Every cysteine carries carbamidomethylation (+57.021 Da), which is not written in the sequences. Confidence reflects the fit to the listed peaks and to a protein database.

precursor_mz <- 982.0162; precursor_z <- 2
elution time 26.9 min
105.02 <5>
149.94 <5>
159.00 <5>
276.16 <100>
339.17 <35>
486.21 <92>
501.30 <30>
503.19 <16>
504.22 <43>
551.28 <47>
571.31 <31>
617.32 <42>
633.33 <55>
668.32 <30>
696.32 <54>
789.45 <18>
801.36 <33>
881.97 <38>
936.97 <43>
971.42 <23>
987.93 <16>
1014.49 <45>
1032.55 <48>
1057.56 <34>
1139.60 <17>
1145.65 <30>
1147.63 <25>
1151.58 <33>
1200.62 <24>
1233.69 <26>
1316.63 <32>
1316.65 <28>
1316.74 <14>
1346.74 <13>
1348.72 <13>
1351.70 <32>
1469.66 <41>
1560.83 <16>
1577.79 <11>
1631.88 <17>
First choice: TTEATLNSLGISEELKEK
Reliability: highly likely, 90%
Also possible: none in contention
PTMs: none
Formula: C83H143N21O33
Cleavages seen: 7 of 17
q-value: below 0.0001
From protein: Tyrosine-protein kinase receptor UFO (Axl, Q00993)
Organism: Mus musculus
Observed mass: 1962.018 Da
Order not shown by the fragments: T1-E3, N7-S8, G10-K16, E17-K18
Assignments: 276.16 -> y2, 1032.55 -> y9, 1145.65 -> y10, 1346.74 -> y12, 1560.83 -> y14, 1631.88 -> y15, 504.22 -> b5, 617.32 -> b6, 486.21 -> b5-H2O, 801.36 -> b8-NH3

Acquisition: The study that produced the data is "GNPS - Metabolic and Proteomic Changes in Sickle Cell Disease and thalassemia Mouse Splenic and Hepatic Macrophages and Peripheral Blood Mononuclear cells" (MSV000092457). Source organism: Mus musculus. Conditions of this sample: material: spleen macrophages; health: beta-thalassemia; genotype: Hbbth3/+ (heterozygous beta1/beta2 globin deletion). The enzyme used for digestion was trypsin. Spectra from timsTOF Pro 2.